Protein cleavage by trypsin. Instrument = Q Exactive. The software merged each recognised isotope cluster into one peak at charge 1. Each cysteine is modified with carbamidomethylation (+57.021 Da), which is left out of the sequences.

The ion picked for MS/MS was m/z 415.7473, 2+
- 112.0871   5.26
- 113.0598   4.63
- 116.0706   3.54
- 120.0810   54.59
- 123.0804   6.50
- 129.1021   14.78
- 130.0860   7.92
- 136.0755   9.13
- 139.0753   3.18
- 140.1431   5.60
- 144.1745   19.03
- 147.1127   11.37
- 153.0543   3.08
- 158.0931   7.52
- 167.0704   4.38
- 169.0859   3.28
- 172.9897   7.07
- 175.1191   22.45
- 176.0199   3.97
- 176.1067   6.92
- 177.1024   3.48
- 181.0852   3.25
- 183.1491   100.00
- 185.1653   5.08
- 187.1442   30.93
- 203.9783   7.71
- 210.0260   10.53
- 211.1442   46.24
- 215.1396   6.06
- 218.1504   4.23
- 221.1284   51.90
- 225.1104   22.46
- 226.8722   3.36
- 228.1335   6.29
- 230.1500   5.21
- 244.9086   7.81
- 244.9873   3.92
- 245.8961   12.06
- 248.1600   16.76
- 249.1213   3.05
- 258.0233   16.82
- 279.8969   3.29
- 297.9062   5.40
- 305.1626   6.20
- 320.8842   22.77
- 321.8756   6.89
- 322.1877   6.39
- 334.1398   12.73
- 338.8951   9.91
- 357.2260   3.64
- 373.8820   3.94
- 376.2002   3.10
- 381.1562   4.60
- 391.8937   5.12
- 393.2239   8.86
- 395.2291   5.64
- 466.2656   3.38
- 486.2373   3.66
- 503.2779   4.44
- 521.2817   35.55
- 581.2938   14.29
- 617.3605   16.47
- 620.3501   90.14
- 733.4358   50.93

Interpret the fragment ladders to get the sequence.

A neutral mass of 829.480 Da follows from the precursor at m/z 415.7473 with charge 2+.

The y series goes from the C-terminus, and its starting value is water plus a proton (19.018):
y1 175.1191: +156.1013 = R
y2 322.1877: +147.0686 = F
y3 393.2239: +71.0362 = A
y4 521.2817: +128.0578 = Q
y5 620.3501: +99.0684 = V
y6 733.4358: +113.0857 = L/I
Gap between the last y ion and the whole peptide (MH+): 97.05 = P

So the match is PLVQAFR, and its mass works out to 829.481 Da. Caveat: nothing in these steps tells L from I.

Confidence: 99%
Ions assigned: a2 at 183.1491, y5 at 620.3501, immonium F at 120.0810, y6 at 733.4358, b2 at 211.1442, y4 at 521.2817, y1 at 175.1191, y3 at 393.2239, y1-NH3 at 158.0931, y2 at 322.1877, internal VQ at 228.1335, y2-NH3 at 305.1626, immonium R-NH3 at 112.0871, y3-NH3 at 376.2002